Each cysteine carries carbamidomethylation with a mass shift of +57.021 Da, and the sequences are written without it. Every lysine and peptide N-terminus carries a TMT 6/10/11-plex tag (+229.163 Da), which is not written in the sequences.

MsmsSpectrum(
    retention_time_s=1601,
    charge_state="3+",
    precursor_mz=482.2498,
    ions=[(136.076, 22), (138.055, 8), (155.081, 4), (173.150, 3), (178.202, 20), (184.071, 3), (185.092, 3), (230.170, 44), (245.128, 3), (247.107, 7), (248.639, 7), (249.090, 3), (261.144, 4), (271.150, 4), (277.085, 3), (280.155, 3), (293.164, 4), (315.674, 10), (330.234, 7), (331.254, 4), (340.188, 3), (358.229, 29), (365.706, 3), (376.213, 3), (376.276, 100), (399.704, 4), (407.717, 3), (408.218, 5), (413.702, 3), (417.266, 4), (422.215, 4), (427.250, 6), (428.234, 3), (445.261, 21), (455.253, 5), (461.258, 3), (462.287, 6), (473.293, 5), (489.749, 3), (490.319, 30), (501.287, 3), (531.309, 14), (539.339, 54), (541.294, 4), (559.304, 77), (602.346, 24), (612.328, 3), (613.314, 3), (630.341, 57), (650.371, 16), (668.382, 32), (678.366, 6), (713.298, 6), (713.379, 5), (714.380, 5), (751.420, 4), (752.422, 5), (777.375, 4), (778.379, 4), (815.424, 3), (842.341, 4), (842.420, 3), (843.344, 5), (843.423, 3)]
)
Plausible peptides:
1. QSNAM(+15.99)EYK (prob. 90%)
Molecular formula: C56[13C]8H103N13[15N]2O20S
Error: -10.9 ppm
Share of listed intensity explained: 73%
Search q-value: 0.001
Protein match: Calnexin (Canx, P35564)
Position in protein: 509-516
Measured neutral mass: 1443.728 Da
Order not fixed by the main ion series: none
Labelled peaks:
136.076: immonium Y
230.170: tag ion
249.090: internal-M(+15.99)E-CO
277.085: internal-M(+15.99)E
330.234: a1
358.229: b1
376.276: y1
417.266: a2
427.250: b2-H2O
428.234: b2-NH3
445.261: b2
531.309: a3
539.339: y2
541.294: b3-H2O
559.304: b3
602.346: a4
612.328: b4-H2O
613.314: b4-NH3
630.341: b4
650.371: y3-H2O
668.382: y3
713.379: b5-CH4SO
751.420: y4-CH4SO
777.375: b5
815.424: y4
842.420: b6-CH4SO

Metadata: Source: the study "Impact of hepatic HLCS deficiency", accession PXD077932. Material from Mus musculus was analysed. Recorded for this sample: run type: fraction series; material: liver; genotype: Hlcs floxed; time: 24 h fasted; tmt mix: eGFP-injected control and iCre-injected Hlcs liver knockout; fraction: 18. Cleaved with trypsin. Note that the data were acquired on Orbitrap Fusion Lumos with HCD fragmentation.